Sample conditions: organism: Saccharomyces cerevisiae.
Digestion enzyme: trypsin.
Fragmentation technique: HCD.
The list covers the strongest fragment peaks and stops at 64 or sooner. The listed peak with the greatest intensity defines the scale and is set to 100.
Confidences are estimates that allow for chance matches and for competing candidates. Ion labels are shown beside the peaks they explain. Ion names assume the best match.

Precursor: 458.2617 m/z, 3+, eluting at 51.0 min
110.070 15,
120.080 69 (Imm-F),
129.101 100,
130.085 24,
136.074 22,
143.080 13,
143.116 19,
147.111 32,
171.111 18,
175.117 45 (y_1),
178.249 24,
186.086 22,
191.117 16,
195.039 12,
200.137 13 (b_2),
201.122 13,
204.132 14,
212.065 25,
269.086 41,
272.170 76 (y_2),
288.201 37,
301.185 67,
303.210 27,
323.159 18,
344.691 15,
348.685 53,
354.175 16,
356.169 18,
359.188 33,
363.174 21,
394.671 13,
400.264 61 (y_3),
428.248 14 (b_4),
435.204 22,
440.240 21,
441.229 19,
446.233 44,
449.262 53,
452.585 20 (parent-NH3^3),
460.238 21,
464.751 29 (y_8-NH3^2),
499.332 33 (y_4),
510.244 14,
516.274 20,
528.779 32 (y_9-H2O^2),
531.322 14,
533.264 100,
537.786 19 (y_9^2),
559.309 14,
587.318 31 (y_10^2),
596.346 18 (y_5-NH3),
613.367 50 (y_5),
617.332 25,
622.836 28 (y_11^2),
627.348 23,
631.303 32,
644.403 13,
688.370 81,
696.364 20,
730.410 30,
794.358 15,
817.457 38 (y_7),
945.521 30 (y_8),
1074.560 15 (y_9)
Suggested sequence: KAVEQGFNVKPR
Conf.: 0.99
Modified residues: none
Calculated mass: 1371.7623 Da
Intensity explained: 32%
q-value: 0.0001
Observed mass: 1371.763 Da
Looks chimeric with: AFHVTPDK (2+, m/z 457.74): y_1 147.111, b_3 356.169, y_3 359.188, y_4 460.238, y_6 696.364